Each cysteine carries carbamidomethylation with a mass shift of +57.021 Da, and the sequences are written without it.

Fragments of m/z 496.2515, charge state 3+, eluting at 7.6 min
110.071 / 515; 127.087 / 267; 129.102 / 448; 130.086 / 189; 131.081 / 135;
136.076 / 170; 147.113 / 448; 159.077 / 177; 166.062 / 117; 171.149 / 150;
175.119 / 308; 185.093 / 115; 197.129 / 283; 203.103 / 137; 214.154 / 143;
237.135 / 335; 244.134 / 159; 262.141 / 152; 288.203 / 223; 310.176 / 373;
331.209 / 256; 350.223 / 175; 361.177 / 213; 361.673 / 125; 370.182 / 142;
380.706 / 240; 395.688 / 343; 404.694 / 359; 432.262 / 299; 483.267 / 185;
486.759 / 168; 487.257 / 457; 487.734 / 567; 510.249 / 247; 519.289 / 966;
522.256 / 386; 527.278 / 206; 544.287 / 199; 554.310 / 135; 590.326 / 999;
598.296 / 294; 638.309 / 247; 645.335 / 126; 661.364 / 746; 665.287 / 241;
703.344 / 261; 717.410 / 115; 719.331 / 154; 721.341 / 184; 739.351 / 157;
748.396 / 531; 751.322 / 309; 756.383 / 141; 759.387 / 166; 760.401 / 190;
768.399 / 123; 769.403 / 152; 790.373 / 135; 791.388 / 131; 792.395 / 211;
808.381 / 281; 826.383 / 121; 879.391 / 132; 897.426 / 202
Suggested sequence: VHLCQTSAASTGVR
Confidence: 99%
Other contenders: nothing close
Calculated monoisotopic mass: 1485.7358 Da
Bond coverage: 11 of 13
Neutral mass: 1485.733 Da
Order not shown by the fragments: V1-H2, G12-V13
Interpreted peaks: y1 = 175.119 | y3 = 331.209 | y4 = 432.262 | y5 = 519.289 | y6 = 590.326 | y7 = 661.364 | y8 = 748.396 | b2 = 237.135 | b3 = 350.223 | b4 = 510.249 | b5 = 638.309 | b6 = 739.351 | b6^2 = 370.182 | b7 = 826.383 | b8 = 897.426 | b6-18 = 721.341 | b6-18^2 = 361.177 | b6-17^2 = 361.673 | b7-18 = 808.381 | b7-18^2 = 404.694 | internal-SA-28 = 131.081 | internal-SA = 159.077 | H immonium = 110.071
Apparently also in the isolation window: RGPTGELGATGPAGSR [z=3] - y6 = 544.287 | b6 = 598.296 | y7 = 645.335 | b8 = 768.399

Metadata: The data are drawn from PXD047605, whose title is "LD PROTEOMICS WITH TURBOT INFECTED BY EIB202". The sample was prepared from Scophthalmus maximus. Sample details: material: liver lipid droplets; time: 48 hours post-injection; treatment: PBS injection (control). Proteolytic enzyme: trypsin. Instrument: Q Exactive HF (fragmentation by HCD).